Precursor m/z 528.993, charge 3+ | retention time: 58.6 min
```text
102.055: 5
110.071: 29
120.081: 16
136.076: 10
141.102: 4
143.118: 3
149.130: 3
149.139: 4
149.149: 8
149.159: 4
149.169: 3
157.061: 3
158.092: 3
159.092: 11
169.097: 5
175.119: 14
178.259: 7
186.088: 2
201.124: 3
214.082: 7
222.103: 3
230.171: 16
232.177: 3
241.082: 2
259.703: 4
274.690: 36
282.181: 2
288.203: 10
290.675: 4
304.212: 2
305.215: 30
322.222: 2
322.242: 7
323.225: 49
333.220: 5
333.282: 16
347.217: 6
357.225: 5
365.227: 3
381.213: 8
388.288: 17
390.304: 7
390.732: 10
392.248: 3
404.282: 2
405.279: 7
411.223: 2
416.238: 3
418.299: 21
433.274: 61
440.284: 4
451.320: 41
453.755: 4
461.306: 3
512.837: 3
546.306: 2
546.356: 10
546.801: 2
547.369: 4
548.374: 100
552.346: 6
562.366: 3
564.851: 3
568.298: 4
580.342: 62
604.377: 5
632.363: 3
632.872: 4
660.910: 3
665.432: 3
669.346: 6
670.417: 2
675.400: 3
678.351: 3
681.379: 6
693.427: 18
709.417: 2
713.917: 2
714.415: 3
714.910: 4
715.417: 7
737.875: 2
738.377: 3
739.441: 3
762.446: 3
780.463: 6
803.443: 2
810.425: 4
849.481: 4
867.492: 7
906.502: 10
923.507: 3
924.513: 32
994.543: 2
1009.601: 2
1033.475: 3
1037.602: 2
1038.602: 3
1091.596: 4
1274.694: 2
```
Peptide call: (+304.21)-QFISSGLPK(+304.21) (99%)
Modified residues: a TMTpro tag on the N-terminus and a TMTpro tag on K9
Monoisotopic mass: 1583.9532 Da
Explained intensity: 50%
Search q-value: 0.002
Protein: Aconitate hydratase, mitochondrial (Aco2, Q99KI0)
Protein's organism: Mus musculus
Measured neutral mass: 1583.957 Da
Stretches of unproven order: none
Ion assignments:
120.081 → imm. F
201.124 → int IS
274.690 → y_2++
305.215 → whole tag
405.279 → a_1+
433.274 → b_1+
451.320 → y_1+
548.374 → y_2+
552.346 → a_2+
580.342 → b_2+
665.432 → a_3+
693.427 → b_3+
762.446 → b_4-H2O+
780.463 → b_4+
849.481 → b_5-H2O+
867.492 → b_5+
906.502 → b_6-H2O+
924.513 → b_6+
1009.601 → a_7+
1037.602 → b_7+
1038.602 → b_7+ isotope

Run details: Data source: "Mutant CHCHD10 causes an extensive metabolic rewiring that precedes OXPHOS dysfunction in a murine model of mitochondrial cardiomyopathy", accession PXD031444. In terms of species, the sample is from Mus musculus. Sample conditions: material: heart. Protease: trypsin. Spectra were acquired by HCD fragmentation; the instrument was Orbitrap Fusion Lumos.